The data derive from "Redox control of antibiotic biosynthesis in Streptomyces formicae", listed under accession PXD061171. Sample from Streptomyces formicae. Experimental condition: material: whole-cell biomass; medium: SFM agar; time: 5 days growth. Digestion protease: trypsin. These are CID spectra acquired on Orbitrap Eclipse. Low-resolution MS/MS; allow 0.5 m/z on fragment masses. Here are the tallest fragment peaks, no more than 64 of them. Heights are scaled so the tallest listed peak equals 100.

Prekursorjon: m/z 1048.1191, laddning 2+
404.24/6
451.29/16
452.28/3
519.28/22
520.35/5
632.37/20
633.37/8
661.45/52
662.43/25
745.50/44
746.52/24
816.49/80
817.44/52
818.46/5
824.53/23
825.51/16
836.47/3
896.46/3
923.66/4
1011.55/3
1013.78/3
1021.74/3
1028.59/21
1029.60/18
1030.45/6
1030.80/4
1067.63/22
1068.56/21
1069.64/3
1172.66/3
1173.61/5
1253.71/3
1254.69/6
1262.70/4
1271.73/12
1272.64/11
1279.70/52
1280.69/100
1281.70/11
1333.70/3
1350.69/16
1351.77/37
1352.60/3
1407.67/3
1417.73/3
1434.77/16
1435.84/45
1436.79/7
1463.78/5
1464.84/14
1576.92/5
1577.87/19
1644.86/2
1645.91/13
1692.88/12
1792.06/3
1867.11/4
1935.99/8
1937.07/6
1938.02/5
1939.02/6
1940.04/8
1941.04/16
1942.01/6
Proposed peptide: [TMTpro]-VDLLAPDGSVYPLK[TMTpro] (prob. 99%)
PTMs: a TMTpro tag on the N-terminus and a TMTpro tag on K14 | Chemical formula: C85[13C]14H161N17[15N]4O27 | Precursor error: +0.7 ppm | Bonds covered: 10 of 13 | Taxon: Streptomyces formicae | Residues whose order the peaks leave open: P6-D7, G8-S9, P12-L13
What each peak is:
404.24	b1
451.29	y1
452.28	y1 iso1
519.28	b2
520.35	b2 iso1
632.37	b3
633.37	b3 iso1
661.45	y3
662.43	y3 iso1
745.50	b4
746.52	b4 iso1
816.49	b5
817.44	b5 iso1
824.53	y4
825.51	y4 iso1
923.66	y5
1011.55	b7-NH3
1028.59	b7
1067.63	y7
1172.66	b9
1253.71	b10-H2O
1254.69	b10-NH3
1262.70	y9-NH3
1271.73	b10
1272.64	b10 iso1
1279.70	y9
1333.70	y10-NH3
1350.69	y10
1417.73	b11-NH3
1434.77	b11
1463.78	y11
1576.92	y12
1644.86	b13